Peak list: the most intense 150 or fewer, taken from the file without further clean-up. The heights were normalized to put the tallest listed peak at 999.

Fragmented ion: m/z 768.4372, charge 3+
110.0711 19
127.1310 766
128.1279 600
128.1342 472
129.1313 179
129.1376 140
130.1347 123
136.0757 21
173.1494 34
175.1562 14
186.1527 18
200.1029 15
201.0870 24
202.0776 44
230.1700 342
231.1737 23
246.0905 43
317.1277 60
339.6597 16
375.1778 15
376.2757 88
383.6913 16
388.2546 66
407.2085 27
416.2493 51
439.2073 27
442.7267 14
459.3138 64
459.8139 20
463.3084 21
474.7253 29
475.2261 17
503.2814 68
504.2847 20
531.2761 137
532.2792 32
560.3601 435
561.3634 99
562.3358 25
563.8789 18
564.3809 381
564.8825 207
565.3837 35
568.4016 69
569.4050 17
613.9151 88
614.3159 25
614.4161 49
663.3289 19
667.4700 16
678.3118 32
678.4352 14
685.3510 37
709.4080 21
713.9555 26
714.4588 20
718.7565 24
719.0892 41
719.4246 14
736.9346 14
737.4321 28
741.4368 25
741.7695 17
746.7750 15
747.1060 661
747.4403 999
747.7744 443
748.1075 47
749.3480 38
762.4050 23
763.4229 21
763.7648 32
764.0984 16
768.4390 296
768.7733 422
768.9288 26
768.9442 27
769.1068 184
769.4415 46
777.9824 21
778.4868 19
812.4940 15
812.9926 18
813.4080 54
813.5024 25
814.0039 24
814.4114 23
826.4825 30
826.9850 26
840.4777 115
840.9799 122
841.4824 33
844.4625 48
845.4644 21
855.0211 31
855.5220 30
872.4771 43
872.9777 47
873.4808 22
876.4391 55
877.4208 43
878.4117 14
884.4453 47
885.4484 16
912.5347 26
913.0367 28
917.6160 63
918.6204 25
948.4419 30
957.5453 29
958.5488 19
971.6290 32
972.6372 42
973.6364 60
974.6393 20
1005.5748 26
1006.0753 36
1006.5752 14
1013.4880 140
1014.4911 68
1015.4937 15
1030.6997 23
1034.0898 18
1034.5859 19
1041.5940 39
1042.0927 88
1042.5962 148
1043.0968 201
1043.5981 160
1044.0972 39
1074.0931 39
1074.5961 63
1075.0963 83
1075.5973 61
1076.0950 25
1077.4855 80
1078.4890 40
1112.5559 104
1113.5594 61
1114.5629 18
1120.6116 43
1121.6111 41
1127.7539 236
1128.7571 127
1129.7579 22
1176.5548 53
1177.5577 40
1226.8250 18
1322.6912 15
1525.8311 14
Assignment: (tmt)-WDM(ox)AQAEVPLK(tmt)PSK(tmt)
Probability correct: 99%
Formula: C96[13C]12H174N21[15N]3O28S | Theoretical neutral mass: 2302.2964 Da | Precursor mass error: -2.9 ppm | Backbone bonds with an ion: 13 of 13 | Source protein: DUF2911 domain-containing protein (EU348_07165, A0A411DKR6) | Measured neutral mass: 2302.290 Da
Peak annotations:
ion	m/z
y1	376.28
y2	463.31
y3	560.36
y4	917.62
y4(2+)	459.31
y5	1030.70
y6	1127.75
y6(2+)	564.38
y7	1226.83
y7(2+)	613.92
y8(2+)	678.44
y9(2+)	713.96
y10(2+)	777.98
y11(2+)	813.50
b1	416.25
b2	531.28
b3	678.31
b4	749.35
b6	948.44
b7	1077.49
b8	1176.55
b11(2+)	872.48
b3-CH4SO	614.32
b4-CH4SO	685.35
b5-CH4SO	813.41
b6-CH4SO	884.45
b7-CH4SO	1013.49
b8-CH4SO	1112.56
b10-CH4SO	1322.69
a1	388.25
a2	503.28
precursor-CH4SO(3+)	747.11
precursor(3+)	768.44
int PLK(tmt)	568.40
int VPLK(tmt)	667.47
tag ion	230.17
reporter ion	127.13
reporter ion	128.13
reporter ion	128.13
reporter ion	129.13
reporter ion	129.14
reporter ion	130.13
tag ion M+1	231.17
y4(2+) M+1	459.81
a2 M+1	504.28
b2 M+1	532.28
y3 M+1	561.36
y6(2+) M+1	564.88
y6(2+) M+2	565.38
int PLK(tmt) M+1	569.41
y7(2+) M+1	614.42
y9(2+) M+1	714.46
precursor-CH4SO(3+) M+1	747.44
precursor-CH4SO(3+) M+2	747.77
precursor-CH4SO(3+) M+3	748.11
precursor(3+) M+1	768.77
precursor(3+) M+2	769.11
precursor(3+) M+3	769.44
y10(2+) M+1	778.49
y11(2+) M+1	814.00
b5-CH4SO M+1	814.41
b11(2+) M+1	872.98
b11(2+) M+2	873.48
b6-CH4SO M+1	885.45
y4 M+1	918.62
b7-CH4SO M+1	1014.49
b7-CH4SO M+2	1015.49
b7 M+1	1078.49
b8-CH4SO M+1	1113.56
b8-CH4SO M+2	1114.56
y6 M+1	1128.76
y6 M+2	1129.76
b8 M+1	1177.56

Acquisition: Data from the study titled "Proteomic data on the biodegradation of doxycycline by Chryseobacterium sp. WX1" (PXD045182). Taxonomy: Chryseobacterium sp. P567. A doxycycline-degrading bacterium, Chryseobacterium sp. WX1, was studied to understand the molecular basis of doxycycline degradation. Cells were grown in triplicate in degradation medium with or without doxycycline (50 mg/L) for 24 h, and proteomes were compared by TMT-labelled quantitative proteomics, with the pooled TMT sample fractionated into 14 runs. Recorded for this sample: strain: WX1; material: cells; time: 24 h; medium: doxycycline degradation medium. Proteins were proteolysed with trypsin. Peptides were fragmented with HCD and the spectra were recorded on Orbitrap Exploris 480.